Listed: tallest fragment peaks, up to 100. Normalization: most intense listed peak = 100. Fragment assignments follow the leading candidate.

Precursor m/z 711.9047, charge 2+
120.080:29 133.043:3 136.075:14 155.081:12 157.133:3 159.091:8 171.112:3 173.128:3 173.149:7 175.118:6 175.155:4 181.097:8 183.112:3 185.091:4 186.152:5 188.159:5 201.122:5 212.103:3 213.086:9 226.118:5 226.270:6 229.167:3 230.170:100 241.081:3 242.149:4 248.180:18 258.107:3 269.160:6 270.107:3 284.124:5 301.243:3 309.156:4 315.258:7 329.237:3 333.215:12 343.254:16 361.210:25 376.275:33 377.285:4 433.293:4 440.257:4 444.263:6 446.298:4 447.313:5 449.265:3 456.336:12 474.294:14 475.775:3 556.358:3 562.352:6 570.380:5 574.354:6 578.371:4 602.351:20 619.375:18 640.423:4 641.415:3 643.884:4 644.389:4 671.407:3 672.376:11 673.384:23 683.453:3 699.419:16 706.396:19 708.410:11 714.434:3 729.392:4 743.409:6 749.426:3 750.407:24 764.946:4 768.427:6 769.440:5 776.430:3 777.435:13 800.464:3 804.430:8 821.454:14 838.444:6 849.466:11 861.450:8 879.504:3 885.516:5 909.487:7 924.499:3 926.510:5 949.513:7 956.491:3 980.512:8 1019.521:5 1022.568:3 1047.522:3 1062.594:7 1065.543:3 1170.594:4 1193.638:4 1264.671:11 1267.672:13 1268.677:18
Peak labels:
mz,ion
376.275,y1 +K[TMT6plex]
562.352,y2 +W
619.375,y3 +G
750.407,y4 +M
821.454,y5 +A
949.513,y6 +Q
1062.594,y7 +L
361.210,b1 +[TMT6plex]-M
474.294,b2 +L
602.351,b3 +Q
673.384,b4 +A
804.430,b5 +M
861.450,b6 +G
1047.522,b7 +W
333.215,a1
446.298,a2
574.354,a3
776.430,a5
159.091,Imm-W
230.170,intact tag
Ranked matches:
  [TMT6plex]-MLQAMGWK[TMT6plex] (0.99)
Calculated mass: 1421.7929 Da | Precursor error: +1.4 ppm | Organism: Homo sapiens | Observed mass: 1421.795 Da | Residues the ladder does not order: none

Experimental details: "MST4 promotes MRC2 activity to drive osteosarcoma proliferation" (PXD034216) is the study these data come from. The sample material stems from Homo sapiens. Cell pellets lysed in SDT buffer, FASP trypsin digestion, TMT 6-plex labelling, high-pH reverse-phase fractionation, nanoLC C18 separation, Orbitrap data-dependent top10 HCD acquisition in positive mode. Conditions of this sample: strain: SaOS-2; material: osteosarcoma cells; tmt mix: MST4 overexpression and empty vector control, three replicates each. Proteins were digested with trypsin. Acquired on Orbitrap Fusion with HCD.